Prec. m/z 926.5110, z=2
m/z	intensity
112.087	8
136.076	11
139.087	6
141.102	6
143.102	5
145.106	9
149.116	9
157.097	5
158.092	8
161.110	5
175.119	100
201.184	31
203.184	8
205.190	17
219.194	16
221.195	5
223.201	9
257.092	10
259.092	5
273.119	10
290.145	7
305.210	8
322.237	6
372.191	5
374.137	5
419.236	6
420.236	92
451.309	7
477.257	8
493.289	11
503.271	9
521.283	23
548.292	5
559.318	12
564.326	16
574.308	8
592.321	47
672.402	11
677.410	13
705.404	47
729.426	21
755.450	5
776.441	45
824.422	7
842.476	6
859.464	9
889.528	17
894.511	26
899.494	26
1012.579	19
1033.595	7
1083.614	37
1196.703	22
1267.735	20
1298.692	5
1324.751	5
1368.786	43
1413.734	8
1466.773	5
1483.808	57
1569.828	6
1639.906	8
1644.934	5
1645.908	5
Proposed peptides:
* [+304.2054]-DTALAIGSM[+15.9949]LGLVDR, 0.99
Chemical formula: C72[13C]7H138N21[15N]O26S
Precursor error: -0.2 ppm
Share of listed intensity explained: 66%
From protein: Cation-transporting P-type ATPase N-terminal domain-containing protein (PHATRDRAFT_23629, B7GCD8)
Species: Phaeodactylum tricornutum
Precursor neutral mass: 1851.007 Da
What each peak is:
- 175.119: y1
- 420.236: b1
- 705.404: b4
- 592.321: b3
- 776.441: b5
- 1368.786: y14-CH4SO
- 1083.614: y11-CH4SO
- 899.494: y9-CH4SO
- 894.511: parent-CH4SO++
- 521.283: b2
- 1196.703: y12-CH4SO
- 1267.735: y13-CH4SO
- 1012.579: y10-CH4SO
- 889.528: b6
- 564.326: a3
- 677.410: a4
- 559.318: y5
- 493.289: a2
- 672.402: y6
- 273.119: y2-NH3
- 503.271: b2-H2O
- 574.308: y11++
- 158.092: y1-NH3
- 305.210: cleaved tag
- 112.087: imm R-NH3
- 290.145: y2
- 372.191: y3-NH3

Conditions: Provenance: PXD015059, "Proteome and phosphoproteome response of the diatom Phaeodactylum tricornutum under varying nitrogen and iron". Source organism: Phaeodactylum tricornutum. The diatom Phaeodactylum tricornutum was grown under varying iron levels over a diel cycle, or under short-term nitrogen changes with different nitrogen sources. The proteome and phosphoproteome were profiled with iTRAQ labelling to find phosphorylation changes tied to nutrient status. Sample conditions: material: cells. The peptides result from digestion with trypsin. Mass spectrometer: LTQ Orbitrap Velos.